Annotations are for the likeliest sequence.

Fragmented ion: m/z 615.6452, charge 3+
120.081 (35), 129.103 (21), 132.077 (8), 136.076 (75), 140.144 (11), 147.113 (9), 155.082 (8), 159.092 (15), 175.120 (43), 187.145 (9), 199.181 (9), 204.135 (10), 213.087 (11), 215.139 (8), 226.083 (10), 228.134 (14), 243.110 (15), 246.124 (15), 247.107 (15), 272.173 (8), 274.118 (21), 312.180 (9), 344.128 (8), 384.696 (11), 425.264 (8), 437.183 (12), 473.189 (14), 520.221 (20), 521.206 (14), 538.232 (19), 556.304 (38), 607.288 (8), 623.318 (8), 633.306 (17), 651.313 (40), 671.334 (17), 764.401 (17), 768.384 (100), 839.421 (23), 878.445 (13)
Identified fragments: y1 +R at 175.12 | y2 +H at 312.18 | y3 +L at 425.26 | y4 +M at 556.30 | y5 +D at 671.33 | y6 +P at 768.38 | y6 2+ at 384.70 | y7 +A at 839.42 | b4 at 538.23 | b5 +L at 651.31 | b6 +L at 764.40 | b7 +N at 878.45 | b2-H2O at 274.12 | b3-H2O at 437.18 | b4-H2O at 520.22 | b4-NH3 at 521.21 | b5-H2O at 633.31 | a5 at 623.32 | internal PD at 213.09 | internal LN at 228.13 | internal NQ at 243.11 | internal YT[Dehydrated] at 247.11 | internal PDM at 344.13 | imm Y at 136.08
Putative IDs: {"QYYT[Dehydrated]LLNQAPDMLHR": "fairly confident"}
PTMs: dehydration on T4; Formula: C83H125N23O23S; Mass error: +5.3 ppm; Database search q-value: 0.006; Species: Homo sapiens; Precursor neutral mass: 1843.914 Da; Residues whose order the peaks leave open: Q1-T4

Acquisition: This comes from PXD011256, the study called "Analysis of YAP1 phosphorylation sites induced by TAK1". Material from Homo sapiens was analysed. The sample: strain: HEK293T; material: cells; genotype: Flag-YAP with HA-TAK1 overexpression; extract: anti-Flag immunoprecipitate (YAP). Digestion was done with trypsin. Spectra were acquired by HCD fragmentation; the instrument was LTQ Orbitrap Elite.